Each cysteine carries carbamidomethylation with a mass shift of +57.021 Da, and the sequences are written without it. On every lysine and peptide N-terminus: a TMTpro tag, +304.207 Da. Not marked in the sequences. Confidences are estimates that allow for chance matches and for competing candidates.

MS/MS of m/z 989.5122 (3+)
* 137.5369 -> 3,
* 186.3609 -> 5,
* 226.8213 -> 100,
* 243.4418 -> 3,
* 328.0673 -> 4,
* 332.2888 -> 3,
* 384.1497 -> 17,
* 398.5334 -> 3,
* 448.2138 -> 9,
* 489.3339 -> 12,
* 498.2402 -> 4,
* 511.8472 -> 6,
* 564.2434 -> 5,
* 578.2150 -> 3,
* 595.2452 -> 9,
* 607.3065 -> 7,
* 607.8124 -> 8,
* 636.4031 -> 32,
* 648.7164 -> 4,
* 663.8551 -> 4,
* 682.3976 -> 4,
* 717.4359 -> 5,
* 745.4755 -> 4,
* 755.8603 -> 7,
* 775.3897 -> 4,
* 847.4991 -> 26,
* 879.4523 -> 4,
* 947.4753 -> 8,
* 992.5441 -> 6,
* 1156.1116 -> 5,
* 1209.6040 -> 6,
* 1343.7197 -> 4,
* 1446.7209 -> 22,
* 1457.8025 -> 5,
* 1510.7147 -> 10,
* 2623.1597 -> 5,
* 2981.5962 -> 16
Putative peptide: AIFPNPNGDLLPGM(+15.99)YVTALVDEGSR (confidence 0.90)
Formula: C126[13C]7H209N31[15N]2O41S; Calculated mass: 2965.5180 Da; Error: -1.1 ppm; Bond coverage: 9 of 24; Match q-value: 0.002; Measured neutral mass: 2965.515 Da; Order not fixed by the main ion series: A1-I2, P4-N5, P6-L10, P12-M14, Y15-V16, T17-A18, L19-D21, E22-R25
Peak assignments:
  384.1497 int(PNGD)
  448.2138 y4
  489.3339 b2
  564.2434 int(PGM(+15.99)YV)
  595.2452 int(PNPNGD)
  636.4031 b3
  755.8603 y14²⁺
  775.3897 y7
  847.4991 b5
  947.4753 y9
  1209.6040 y11
  1343.7197 b10
  1446.7209 y14-CH4SO
  1510.7147 y14

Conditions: Proteolytic enzyme: trypsin. The experiment used Orbitrap Fusion Lumos as its mass spectrometer.